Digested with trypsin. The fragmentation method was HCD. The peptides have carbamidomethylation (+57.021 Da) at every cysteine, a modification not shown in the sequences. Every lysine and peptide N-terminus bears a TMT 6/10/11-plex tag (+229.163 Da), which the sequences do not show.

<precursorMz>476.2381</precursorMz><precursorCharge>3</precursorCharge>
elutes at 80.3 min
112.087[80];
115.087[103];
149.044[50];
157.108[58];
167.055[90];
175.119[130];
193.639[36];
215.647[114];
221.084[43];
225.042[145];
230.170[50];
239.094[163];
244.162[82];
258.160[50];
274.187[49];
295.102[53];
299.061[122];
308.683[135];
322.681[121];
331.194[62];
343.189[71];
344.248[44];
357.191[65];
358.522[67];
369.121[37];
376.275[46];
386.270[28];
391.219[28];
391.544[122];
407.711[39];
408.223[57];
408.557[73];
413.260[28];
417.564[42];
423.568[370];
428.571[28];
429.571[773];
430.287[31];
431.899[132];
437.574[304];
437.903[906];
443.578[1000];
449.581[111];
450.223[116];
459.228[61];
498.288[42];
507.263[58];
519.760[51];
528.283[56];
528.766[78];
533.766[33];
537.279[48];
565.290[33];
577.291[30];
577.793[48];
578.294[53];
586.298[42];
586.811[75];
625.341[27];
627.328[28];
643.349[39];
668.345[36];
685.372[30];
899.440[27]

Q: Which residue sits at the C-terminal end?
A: Residue: arginine (R).

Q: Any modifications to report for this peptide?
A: Affirmative: phosphorylation on S4.

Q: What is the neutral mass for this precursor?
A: 1425.692 Da, the result of (m/z minus 1.00728) times 3.

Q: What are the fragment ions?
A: 175.119 y1; 274.187 y2; 430.287 y3; 215.647 y3^2+; 386.270 b1; 193.639 b1^2+; 258.160 b2^2+; 322.681 b3^2+; 157.108 y1-H2O; 413.260 y3-NH3; 528.283 y4-NH3; 685.372 y6-H3PO4; 343.189 y6-H3PO4^2+; 407.711 y7-H3PO4^2+; 498.288 b2-NH3; 627.328 b3-NH3; 357.191 b4-H3PO4^2+; 899.440 b6-H3PO4; 450.223 b6-H3PO4^2+; 443.578 parent-H3PO4^3+; 112.087 R-NH3 immonium; 230.170 cleaved tag

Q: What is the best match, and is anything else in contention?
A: REES[+79.9663]ADRVR, 0.99

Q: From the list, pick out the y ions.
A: y1, y2 and y3.

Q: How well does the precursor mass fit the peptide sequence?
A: -0.3 ppm, based on a calculated m/z of 476.2382.